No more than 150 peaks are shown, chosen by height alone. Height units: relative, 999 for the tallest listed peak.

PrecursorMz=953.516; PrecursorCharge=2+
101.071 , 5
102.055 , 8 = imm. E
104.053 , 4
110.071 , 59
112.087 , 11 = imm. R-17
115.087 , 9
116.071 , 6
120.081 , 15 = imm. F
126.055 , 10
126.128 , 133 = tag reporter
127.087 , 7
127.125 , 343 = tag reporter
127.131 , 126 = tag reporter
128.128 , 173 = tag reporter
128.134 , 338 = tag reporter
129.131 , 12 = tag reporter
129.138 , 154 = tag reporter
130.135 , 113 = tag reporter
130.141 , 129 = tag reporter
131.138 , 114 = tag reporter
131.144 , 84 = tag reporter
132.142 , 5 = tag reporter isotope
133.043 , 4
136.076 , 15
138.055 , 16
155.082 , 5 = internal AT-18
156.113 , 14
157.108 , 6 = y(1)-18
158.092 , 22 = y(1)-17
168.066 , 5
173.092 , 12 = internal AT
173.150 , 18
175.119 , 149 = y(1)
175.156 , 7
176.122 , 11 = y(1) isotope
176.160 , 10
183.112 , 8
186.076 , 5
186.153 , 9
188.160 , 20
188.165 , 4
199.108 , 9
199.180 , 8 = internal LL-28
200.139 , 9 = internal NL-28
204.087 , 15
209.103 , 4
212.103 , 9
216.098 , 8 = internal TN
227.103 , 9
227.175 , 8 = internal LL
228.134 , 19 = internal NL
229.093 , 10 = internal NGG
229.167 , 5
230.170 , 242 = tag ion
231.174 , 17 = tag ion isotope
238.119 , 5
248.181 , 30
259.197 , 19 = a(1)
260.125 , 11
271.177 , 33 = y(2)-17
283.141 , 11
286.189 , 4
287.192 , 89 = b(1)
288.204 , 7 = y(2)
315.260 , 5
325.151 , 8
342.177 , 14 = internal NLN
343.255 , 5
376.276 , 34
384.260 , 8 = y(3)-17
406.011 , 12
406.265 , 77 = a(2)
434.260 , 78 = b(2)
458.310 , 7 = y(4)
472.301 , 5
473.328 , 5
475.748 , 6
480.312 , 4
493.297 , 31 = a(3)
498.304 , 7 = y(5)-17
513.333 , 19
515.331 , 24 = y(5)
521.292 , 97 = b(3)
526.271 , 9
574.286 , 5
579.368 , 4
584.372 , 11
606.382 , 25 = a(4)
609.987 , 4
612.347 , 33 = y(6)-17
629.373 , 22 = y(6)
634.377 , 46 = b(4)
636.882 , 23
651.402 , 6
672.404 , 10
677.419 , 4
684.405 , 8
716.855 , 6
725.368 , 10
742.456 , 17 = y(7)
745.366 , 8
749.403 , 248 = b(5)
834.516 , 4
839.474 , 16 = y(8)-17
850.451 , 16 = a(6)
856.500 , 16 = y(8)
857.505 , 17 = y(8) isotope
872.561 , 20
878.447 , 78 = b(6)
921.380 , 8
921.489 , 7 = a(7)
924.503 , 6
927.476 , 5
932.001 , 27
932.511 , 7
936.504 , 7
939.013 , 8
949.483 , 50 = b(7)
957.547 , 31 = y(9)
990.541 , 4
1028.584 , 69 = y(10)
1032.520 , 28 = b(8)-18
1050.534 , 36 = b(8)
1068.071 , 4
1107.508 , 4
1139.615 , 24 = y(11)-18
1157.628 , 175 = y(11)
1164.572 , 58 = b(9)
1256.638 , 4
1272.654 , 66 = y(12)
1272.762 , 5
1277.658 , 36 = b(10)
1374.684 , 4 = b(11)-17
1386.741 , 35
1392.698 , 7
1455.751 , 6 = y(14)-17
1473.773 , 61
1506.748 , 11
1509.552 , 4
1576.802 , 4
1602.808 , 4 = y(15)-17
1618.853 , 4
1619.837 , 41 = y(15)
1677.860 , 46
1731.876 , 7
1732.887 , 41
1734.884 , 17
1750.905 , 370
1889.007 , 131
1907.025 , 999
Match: [TMT6plex]-GFSLDEATNLNGGLLR
Estimated probability: 99%
Mods: a TMT 6/10/11-plex tag on the N-terminus
Chemical formula: C80[13C]4H137N22[15N]O27
Theoretical neutral mass: 1905.0159 Da
Explained intensity: 62%
Bond coverage: 14 of 15
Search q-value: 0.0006
Precursor neutral mass: 1905.017 Da
Residues whose order the peaks leave open: G13-L14

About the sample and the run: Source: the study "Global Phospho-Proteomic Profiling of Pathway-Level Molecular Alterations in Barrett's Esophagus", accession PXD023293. The sample was taken from Homo sapiens. Recorded for this sample: material: esophageal biopsy; multiplexed: Barrett's esophagus, paired adjacent normal and non-Barrett's control biopsies. Proteolysis: trypsin. Source instrument: Q Exactive HF-X. Multiply charged fragments may be listed at their singly charged m/z, since the data were charge-deconvoluted.